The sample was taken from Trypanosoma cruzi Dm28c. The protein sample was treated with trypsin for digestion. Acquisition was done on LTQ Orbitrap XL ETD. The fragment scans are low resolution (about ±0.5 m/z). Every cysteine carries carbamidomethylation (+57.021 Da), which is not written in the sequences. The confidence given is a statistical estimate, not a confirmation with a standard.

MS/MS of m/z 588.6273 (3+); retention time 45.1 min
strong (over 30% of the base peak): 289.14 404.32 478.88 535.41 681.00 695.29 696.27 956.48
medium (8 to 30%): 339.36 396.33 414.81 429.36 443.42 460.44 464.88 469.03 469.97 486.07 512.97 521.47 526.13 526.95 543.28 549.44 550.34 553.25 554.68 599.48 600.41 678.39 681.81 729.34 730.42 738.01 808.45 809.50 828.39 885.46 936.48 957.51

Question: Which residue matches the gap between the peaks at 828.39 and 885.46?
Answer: The residue mass of glycine (G) is 57.02, which matches the gap of 57.07.

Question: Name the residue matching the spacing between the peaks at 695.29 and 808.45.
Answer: It works out to 113.16, which fits leucine or isoleucine (L/I) (residue mass 113.08).

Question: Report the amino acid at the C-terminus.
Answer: R, arginine.

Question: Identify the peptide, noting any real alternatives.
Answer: DRLTDQVGALQYDNR, 0.99

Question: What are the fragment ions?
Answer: 289.14 (y2), 404.32 (y3), 414.81 (b7 2+), 443.42 (b8 2+), 469.03 (y8 2+), 469.97 (b9-H2O 2+), 478.88 (b9 2+), 535.41 (b10 2+), 599.48 (b11 2+), 681.00 (b12 2+), 695.29 (y5), 696.27 (y5 isotope), 729.34 (b6), 730.42 (b6 isotope), 808.45 (y6), 809.50 (y6 isotope), 828.39 (b7), 885.46 (b8), 936.48 (y8), 956.48 (b9), 957.51 (b9 isotope)

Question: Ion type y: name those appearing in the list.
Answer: y2, y3, y5, y6 and y8.

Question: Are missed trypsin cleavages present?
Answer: 1: after R2.